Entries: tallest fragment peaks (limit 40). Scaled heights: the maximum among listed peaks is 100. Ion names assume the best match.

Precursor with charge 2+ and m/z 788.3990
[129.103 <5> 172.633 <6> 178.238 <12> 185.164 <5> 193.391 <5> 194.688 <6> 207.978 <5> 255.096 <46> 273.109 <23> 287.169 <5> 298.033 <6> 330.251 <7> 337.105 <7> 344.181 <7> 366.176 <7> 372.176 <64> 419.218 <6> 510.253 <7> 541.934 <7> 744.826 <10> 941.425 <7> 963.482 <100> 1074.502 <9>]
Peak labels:
- 510.253: y4
- 963.482: y9
- 273.109: b2 +(+42.01)-TE
- 372.176: b3 +V
- 129.103: y1-H2O
- 1074.502: y10-NH3
- 255.096: b2-H2O
- 344.181: a3
Interpretation: (+42.01)-TEVLQPGAEVFSEK
How sure: probable
Other contenders: none
Molecular formula: C70H110N16O25; Theoretical neutral mass: 1574.7828 Da; Error: +0.4 ppm; Share of listed intensity explained: 72%; Cleavages seen: 4 of 13; Measured neutral mass: 1574.783 Da

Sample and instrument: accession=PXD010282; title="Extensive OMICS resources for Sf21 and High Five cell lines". Species in the dataset: Spodoptera frugiperda and Trichoplusia ni. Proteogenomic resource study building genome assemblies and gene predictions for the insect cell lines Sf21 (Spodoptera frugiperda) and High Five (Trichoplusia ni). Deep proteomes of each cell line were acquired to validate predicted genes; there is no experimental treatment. Sample details: strain: High Five; material: cells; extract: tryptic peptides, high pH reversed-phase prefractionated; method: MaxQuant Andromeda peak list, HCD FTMS. The protein sample was treated with trypsin for digestion. The peak lists were processed by MaxQuant, which moves fragments of known charge to their 1+ m/z.